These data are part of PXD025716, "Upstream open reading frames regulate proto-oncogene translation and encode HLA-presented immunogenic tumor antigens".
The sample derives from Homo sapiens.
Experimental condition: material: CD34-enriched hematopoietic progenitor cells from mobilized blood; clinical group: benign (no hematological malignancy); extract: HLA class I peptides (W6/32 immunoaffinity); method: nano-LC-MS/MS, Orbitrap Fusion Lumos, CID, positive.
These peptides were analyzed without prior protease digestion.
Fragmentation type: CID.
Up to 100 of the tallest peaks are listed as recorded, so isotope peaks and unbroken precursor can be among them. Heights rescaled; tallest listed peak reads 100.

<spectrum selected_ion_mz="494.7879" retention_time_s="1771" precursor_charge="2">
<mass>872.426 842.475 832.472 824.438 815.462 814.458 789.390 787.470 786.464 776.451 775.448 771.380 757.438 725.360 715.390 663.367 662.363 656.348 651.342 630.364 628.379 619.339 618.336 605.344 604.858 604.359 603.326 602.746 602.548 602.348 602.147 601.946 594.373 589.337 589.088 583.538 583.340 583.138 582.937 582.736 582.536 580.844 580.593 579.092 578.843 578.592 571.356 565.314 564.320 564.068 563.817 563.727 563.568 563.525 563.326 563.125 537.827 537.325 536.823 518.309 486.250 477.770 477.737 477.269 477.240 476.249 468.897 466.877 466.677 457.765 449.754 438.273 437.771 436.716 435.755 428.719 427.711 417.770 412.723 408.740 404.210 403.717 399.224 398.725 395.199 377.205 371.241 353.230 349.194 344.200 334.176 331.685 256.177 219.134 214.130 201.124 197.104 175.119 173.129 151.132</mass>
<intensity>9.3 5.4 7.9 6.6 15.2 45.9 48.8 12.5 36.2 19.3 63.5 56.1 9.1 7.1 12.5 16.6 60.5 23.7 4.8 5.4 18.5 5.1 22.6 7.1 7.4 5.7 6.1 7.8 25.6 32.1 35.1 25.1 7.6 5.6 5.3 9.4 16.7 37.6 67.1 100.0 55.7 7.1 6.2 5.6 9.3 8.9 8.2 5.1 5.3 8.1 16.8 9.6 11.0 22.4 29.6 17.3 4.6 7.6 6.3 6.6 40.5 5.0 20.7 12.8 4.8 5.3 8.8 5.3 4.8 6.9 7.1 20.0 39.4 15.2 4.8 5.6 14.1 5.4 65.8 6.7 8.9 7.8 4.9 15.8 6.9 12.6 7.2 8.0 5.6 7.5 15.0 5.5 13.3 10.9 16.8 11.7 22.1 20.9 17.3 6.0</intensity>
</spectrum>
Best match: GRLGSFPVR (confidence 0.99)
Error: -0.2 ppm | Cleavages seen: 7 of 8 | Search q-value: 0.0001 | Protein's organism: Homo sapiens | Order taken from the database: G1-R2
Fragment annotation:
175.12  y1
197.10  b2-NH3
214.13  b2
256.18  y2-H2O
331.69  y6++
344.20  FPV internal
349.19  b7-H2O++
353.23  y3-H2O
371.24  y3
398.73  b8-H2O++
399.22  b8-H2O++ isotope
457.77  y8-NH3++
518.31  y4
605.34  y5
618.34  b6
619.34  b6 isotope
662.36  y6
663.37  y6 isotope
715.39  b7
757.44  y7-H2O
775.45  y7
776.45  y7 isotope
786.46  a8
787.47  a8 isotope
814.46  b8
815.46  b8 isotope